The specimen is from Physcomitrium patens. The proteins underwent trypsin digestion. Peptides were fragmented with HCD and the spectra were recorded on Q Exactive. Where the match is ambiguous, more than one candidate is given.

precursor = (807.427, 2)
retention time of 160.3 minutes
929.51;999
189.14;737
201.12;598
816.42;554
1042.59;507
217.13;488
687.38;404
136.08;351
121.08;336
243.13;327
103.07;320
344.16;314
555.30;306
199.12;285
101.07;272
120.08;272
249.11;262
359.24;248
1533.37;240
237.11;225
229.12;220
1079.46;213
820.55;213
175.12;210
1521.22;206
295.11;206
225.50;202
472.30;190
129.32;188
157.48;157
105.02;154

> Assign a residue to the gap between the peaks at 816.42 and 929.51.
Gap 113.09: leucine or isoleucine (L/I), residue mass 113.08.

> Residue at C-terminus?
Arginine, R.

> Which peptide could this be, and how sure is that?
DITNQLLEQAEIAR
Chance of being right: 0.99

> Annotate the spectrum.
immonium Q at 101.07, y1+ at 175.12, a2+ at 201.12, b2+ at 229.12, TNQ internal at 344.16, y3+ at 359.24, y6+ at 687.38, y7+ at 816.42, y8+ at 929.51, y9+ at 1042.59

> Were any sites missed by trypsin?
No site was missed.

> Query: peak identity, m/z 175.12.
At m/z 175.12 the ion is y1+, which denotes the last residue (R), charge 1+.

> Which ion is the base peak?
m/z 929.51, ion y8+, the last 8 residues (LEQAEIAR), charge 1+.

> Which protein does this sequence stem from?
Uncharacterized protein (LOC112274091, A0A2K1ISI1), residues 160 to 173.